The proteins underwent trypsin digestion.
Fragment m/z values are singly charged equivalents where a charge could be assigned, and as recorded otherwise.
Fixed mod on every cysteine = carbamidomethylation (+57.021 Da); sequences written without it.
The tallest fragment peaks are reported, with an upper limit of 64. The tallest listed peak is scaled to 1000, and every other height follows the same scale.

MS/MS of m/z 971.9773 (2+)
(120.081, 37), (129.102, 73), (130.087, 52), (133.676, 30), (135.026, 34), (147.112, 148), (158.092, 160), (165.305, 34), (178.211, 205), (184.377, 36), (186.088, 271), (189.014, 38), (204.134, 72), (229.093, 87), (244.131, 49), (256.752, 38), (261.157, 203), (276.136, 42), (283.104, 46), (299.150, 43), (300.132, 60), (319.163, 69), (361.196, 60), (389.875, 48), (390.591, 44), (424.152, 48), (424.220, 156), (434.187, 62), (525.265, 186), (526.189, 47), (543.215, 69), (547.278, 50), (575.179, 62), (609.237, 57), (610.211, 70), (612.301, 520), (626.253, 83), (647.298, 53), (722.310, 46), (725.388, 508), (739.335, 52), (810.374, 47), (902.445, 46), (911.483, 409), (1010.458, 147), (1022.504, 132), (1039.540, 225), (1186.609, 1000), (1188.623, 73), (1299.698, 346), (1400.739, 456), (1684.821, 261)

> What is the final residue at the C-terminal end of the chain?
K (lysine).

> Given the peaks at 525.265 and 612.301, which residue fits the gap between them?
The gap is 87.036, which matches serine (S), residue mass 87.032.

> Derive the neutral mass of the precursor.
It is 1941.940 Da, since (m/z − 1.00728) × 2 gives that value.

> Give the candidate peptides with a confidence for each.
NANNETIFQSVLSTYNK
Certainty: 99%

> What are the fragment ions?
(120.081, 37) imm(F), (129.102, 73) y1-H2O, (130.087, 52) y1-NH3, (133.676, 30) unassigned, (135.026, 34) unassigned, (147.112, 148) y1, (158.092, 160) a2, (165.305, 34) unassigned, (178.211, 205) unassigned, (184.377, 36) unassigned, (186.088, 271) b2, (189.014, 38) unassigned, (204.134, 72) unassigned, (229.093, 87) NN internal, (244.131, 49) y2-NH3, (256.752, 38) unassigned, (261.157, 203) y2, (276.136, 42) FQ internal, (283.104, 46) b3-NH3, (299.150, 43) unassigned, (300.132, 60) b3, (319.163, 69) unassigned, (361.196, 60) unassigned, (389.875, 48) unassigned, (390.591, 44) unassigned, (424.152, 48) unassigned, (424.220, 156) y3, (434.187, 62) unassigned, (525.265, 186) y4, (526.189, 47) b5-NH3, (543.215, 69) b5, (547.278, 50) unassigned, (575.179, 62) unassigned, (609.237, 57) unassigned, (610.211, 70) unassigned, (612.301, 520) y5, (626.253, 83) b6-H2O, (647.298, 53) unassigned, (722.310, 46) unassigned, (725.388, 508) y6, (739.335, 52) b7-H2O, (810.374, 47) unassigned, (902.445, 46) unassigned, (911.483, 409) y8, (1010.458, 147) unassigned, (1022.504, 132) y9-NH3, (1039.540, 225) y9, (1186.609, 1000) y10, (1188.623, 73) unassigned, (1299.698, 346) y11, (1400.739, 456) y12, (1684.821, 261) unassigned

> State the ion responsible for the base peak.
That peak, m/z 1186.609, is y10: the last 10 residues (FQSVLSTYNK), charge 1+.